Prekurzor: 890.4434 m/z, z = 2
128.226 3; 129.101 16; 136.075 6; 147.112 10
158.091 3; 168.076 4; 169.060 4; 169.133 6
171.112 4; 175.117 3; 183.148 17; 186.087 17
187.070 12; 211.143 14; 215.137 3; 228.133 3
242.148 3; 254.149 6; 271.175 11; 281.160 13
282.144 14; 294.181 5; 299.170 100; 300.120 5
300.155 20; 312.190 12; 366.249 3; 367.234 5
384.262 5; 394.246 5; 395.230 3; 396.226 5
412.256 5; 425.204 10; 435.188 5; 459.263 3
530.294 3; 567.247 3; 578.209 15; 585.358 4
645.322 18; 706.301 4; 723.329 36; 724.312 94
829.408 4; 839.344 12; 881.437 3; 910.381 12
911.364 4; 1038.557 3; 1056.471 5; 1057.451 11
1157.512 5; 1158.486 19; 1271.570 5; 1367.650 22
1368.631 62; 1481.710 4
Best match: QGLLPLTFADPSDYN[Deamidated]K
Conf.: 98%
Mass error: -0.2 ppm
Matched intensity: 80%
Cleavages seen: 11 of 15
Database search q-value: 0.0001
Source protein: Aconitate hydratase, mitochondrial (Aco2, Q99KI0)
Residues: 702-717
Protein's organism: Mus musculus
Measured neutral mass: 1778.872 Da
Order not fixed by the main ion series: Q1-G2, P11-D13, Y14-N15
Fragment ions:
mz,ion
129.101,y1-H2O
136.075,Y immonium
147.112,y1
158.091,a2
168.076,b2-H2O
169.060,b2-NH3
171.112,internal GL
183.148,internal LP-CO
186.087,b2
187.070,internal AD
211.143,internal LP
215.137,internal LT
271.175,a3
281.160,b3-H2O
282.144,b3-NH3
294.181,internal PLT-H2O
299.170,b3
300.120,internal DPS
312.190,internal PLT
384.262,a4
394.246,b4-H2O
395.230,b4-NH3
412.256,b4
425.204,y3
435.188,internal TFAD
530.294,internal PLTFA
578.209,internal PSDYN[Deamidated]
645.322,internal PLTFAD
706.301,y6-H2O
724.312,y6
839.344,y7
881.437,p-H2O++
910.381,y8
1038.557,b10-H2O
1057.451,y9
1158.486,y10
1271.570,y11
1368.631,y12
1481.710,y13

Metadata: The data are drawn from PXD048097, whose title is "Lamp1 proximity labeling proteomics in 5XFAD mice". Species: Mus musculus. Protease used: trypsin. The spectra come from Q Exactive, and fragmentation was by HCD.